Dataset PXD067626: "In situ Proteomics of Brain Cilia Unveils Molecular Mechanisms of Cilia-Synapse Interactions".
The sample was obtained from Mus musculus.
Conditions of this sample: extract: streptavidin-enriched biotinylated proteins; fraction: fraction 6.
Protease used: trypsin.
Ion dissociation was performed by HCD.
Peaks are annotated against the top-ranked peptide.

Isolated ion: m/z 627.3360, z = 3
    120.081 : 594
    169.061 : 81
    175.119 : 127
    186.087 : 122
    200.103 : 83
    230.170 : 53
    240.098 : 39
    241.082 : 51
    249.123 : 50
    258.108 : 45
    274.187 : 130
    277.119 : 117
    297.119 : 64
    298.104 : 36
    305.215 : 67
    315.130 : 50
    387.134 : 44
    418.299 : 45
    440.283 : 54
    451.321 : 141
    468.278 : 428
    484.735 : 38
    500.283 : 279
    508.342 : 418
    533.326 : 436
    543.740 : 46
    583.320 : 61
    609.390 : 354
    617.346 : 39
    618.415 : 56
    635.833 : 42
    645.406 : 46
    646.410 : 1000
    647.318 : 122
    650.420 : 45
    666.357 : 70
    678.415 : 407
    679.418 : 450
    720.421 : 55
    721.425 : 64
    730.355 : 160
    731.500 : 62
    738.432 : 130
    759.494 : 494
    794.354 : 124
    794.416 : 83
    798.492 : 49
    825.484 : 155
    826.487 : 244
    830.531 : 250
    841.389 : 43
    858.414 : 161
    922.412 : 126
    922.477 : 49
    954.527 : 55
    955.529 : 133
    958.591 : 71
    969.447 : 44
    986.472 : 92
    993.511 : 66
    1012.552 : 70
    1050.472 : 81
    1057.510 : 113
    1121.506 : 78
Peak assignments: y(1) +R = 175.119 | y(2) +V = 274.187 | y(4) +PE = 500.283 | y(5) +M[Oxidation] = 647.318 | y(6) +M[Oxidation] = 794.354 | y(7) +Q = 922.412 | y(8) +Q = 1050.472 | y(9) +A = 1121.506 | b(1) +[TMTpro]-L = 418.299 | b(2) +D = 533.326 | b(3) +L = 646.410 | b(4) +I = 759.494 | b(5) +A = 830.531 | b(6) +Q = 958.591 | y(5)-64 = 583.320 | y(6)-64 = 730.355 | y(7)-64 = 858.414 | y(8)-64 = 986.472 | y(9)-64 = 1057.510 | a(3) = 618.415 | a(4) = 731.500 | intact tag = 305.215
Call: [TMTpro]-LDLIAQQM[Oxidation]M[Oxidation]PEVR
P(correct): 0.99
Calculated monoisotopic mass: 1878.9868 Da
Mass error: -0.3 ppm
Share of listed intensity explained: 44%
Backbone bonds with an ion: 11 of 12
Source protein: V-type proton ATPase subunit E 1 (Atp6v1e1, P50518)
Residues: 200-212
Likely interfering peptide: [TMTpro]-YPLFEGQETGK[TMTpro] [z=3] - y(1) = 451.321 | y(2) = 508.342 | y(3) = 609.390 | b(3) = 678.415 | y(4) = 738.432 | b(4) = 825.484 | b(5) = 954.527